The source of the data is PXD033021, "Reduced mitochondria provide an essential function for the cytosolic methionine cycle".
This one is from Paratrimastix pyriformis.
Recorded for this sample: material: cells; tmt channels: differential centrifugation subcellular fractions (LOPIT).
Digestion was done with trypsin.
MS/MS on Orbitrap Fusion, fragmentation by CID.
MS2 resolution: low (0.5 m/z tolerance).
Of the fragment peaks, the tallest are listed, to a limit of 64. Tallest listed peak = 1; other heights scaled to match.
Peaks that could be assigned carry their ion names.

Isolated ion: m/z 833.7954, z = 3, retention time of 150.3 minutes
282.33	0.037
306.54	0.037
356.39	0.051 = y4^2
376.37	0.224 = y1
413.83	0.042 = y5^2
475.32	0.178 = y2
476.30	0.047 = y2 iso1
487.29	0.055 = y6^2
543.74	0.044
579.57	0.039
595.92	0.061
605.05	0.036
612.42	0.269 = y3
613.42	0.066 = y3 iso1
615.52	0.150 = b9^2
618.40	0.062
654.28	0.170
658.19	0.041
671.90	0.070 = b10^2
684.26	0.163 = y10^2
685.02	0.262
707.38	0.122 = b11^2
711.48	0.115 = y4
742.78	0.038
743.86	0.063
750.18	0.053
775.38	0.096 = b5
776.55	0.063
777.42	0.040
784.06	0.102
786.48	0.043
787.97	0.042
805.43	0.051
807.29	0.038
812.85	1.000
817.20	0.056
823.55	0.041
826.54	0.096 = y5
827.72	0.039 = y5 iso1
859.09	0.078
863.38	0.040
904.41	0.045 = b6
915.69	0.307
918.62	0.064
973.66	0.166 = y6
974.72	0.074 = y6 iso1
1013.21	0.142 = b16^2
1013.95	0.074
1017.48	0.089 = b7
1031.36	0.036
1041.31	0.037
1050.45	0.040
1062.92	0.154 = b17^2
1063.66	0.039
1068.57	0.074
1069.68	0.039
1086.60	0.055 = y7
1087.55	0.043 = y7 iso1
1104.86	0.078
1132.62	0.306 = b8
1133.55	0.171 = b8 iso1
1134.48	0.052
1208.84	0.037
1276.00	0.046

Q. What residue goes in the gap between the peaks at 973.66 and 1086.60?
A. The gap comes to 112.94. The residue that fits is leucine or isoleucine (L/I), residue mass 113.08.

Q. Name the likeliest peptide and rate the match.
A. {"(tmt)-NNM(ox)GIEIDPLALFDVHVK(tmt)": "near certain"}

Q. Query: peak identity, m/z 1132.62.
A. The identity of the m/z 1132.62 peak is b8: the first 8 residues (NNMGIEID), charge 1+.